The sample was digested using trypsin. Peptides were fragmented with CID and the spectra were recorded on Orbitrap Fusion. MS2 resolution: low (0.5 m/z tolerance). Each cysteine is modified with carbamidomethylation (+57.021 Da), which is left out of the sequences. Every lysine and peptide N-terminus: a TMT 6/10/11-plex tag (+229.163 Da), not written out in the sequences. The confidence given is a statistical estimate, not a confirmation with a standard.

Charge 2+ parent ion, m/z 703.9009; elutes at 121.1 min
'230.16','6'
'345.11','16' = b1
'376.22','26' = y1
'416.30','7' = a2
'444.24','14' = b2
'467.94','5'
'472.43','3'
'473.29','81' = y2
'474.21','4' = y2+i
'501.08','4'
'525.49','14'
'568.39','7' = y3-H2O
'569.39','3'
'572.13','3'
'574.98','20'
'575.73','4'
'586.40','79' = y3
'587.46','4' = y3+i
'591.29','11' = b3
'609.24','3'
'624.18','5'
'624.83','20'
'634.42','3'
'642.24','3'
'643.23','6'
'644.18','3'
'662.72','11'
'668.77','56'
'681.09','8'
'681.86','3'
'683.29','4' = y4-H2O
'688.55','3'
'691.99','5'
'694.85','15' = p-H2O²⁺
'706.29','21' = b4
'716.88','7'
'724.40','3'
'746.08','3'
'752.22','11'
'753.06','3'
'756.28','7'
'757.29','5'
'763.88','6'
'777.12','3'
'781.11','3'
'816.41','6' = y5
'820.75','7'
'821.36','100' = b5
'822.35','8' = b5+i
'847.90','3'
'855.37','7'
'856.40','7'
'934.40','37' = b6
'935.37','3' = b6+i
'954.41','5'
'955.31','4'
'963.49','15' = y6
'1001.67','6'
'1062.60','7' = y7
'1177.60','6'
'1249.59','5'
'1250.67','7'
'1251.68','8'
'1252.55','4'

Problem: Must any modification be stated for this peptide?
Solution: None to report.

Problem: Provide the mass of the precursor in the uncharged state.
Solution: That works out to 1405.787 Da: (m/z − 1.00728) × 2.

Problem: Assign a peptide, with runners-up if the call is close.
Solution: DVFDDIPK, probability 99%

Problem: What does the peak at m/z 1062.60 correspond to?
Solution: Assignment for m/z 1062.60: y7, i.e. the last 7 residues (VFDDIPK), charge 1+.

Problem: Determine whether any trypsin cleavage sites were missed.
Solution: Missed sites: 0.

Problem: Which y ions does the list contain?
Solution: y1, y2, y3, y5, y6 and y7.

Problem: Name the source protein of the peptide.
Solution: Microtubule-associated protein 2 (MAP2, P11137), residues 296 to 303.